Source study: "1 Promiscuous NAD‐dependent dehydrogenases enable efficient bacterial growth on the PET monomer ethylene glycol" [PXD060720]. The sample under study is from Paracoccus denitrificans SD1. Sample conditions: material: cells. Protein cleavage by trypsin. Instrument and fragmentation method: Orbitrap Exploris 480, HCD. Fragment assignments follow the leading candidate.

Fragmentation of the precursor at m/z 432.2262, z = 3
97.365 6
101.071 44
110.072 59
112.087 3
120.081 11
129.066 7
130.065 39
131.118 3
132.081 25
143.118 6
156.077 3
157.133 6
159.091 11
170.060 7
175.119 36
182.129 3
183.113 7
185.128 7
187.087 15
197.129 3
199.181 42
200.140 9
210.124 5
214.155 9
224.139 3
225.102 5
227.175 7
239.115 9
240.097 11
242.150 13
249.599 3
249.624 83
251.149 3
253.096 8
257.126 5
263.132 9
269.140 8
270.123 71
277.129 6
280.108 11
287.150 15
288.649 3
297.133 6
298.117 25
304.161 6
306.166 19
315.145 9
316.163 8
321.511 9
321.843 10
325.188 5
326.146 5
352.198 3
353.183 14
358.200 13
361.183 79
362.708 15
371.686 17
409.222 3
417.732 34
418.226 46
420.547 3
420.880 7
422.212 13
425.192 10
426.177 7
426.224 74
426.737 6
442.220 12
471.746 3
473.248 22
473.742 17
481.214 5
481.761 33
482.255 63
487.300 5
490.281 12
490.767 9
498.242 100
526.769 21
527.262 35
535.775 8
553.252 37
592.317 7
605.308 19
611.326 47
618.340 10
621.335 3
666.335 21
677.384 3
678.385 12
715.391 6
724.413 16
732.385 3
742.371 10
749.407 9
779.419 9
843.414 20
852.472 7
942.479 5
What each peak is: 101.07 a1, 110.07 Imm-H, 112.09 Imm-R-NH3, 159.09 Imm-W, 175.12 y1, 214.16 QL-CO internal, 242.15 QL internal, 249.62 y4^2, 251.15 LH internal, 257.13 QQ internal, 287.15 a2, 297.13 b2-H2O, 298.12 b2-NH3, 304.16 y2, 306.17 y5^2, 315.15 b2, 361.18 y3, 362.71 y6^2, 417.73 y7-H2O^2, 418.23 y7-NH3^2, 425.19 b3-H2O, 426.18 b3-NH3, 426.22 prec-H2O^3, 426.74 y7^2, 481.21 y4-NH3, 481.76 y8-H2O^2, 482.26 y8-NH3^2, 490.77 y8^2, 498.24 y4, 553.25 b4-H2O, 611.33 y5, 666.34 b5-H2O, 724.41 y6, 779.42 b6-H2O, 852.47 y7
Call: QWQQLLHGER [99%]
PTMs: none
Theoretical neutral mass: 1293.6578 Da
Precursor error: -0.8 ppm
Matched intensity: 58%
Cleavages seen: 8 of 9
Protein: Acetolactate synthase (Pden_2169, A1B417)
Protein's organism: Paracoccus denitrificans
Precursor neutral mass: 1293.657 Da
Likely interfering peptide: LIQVTHDALMR/3 at m/z 432.91, with 227.18 b2, 490.28 y4, 605.31 y5, 742.37 y6, 843.41 y7, 942.48 y8